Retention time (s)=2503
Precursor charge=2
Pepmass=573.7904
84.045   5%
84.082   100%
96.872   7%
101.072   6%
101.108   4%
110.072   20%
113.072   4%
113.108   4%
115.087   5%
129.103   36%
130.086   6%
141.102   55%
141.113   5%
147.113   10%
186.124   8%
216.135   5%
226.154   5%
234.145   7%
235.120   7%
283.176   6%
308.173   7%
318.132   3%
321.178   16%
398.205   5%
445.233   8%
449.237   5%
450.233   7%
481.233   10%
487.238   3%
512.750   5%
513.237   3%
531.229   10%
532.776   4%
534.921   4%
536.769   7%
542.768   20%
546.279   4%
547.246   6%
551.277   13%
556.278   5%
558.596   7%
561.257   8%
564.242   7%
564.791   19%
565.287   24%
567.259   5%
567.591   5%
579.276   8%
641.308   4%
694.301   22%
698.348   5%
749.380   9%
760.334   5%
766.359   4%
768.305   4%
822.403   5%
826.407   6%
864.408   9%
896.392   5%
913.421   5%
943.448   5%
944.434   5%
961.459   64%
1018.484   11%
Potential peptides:
1. K[Carbamidomethyl]PDSNVQSSK (0.65)
2. [Carbamidomethyl]-KPDSNVQSSK (0.20)
Positional isomers that this scan does not fully resolve.
Organism: Saccharomyces cerevisiae | Precursor neutral mass: 1145.566 Da
Explained peaks for the first candidate:
  84.082 imm(K-NH3)
  961.459 y9
  129.103 y1-H2O
  564.791 p-H2O^2
  321.178 y3
  481.233 y9^2
  147.113 y1
  864.408 y8
  749.380 y7
  234.145 y2
  283.176 b2
  130.086 y1-NH3
  826.407 b7
  101.072 imm(Q)
  398.205 b3
  84.045 imm(Q-NH3)
  216.135 y2-H2O
  944.434 y9-NH3
  449.237 y4
  698.348 b6
  943.448 y9-H2O
  101.108 imm(K)

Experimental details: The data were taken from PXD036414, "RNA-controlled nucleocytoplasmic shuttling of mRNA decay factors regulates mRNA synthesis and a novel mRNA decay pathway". The sample was sourced from Saccharomyces cerevisiae. Recorded for this sample: treatment: anti-FLAG pull-down (bait Xrn1-FLAG); extract: SDS-PAGE in-gel tryptic digest. Cleaved with trypsin. MS2 spectra: HCD, acquired on Q Exactive.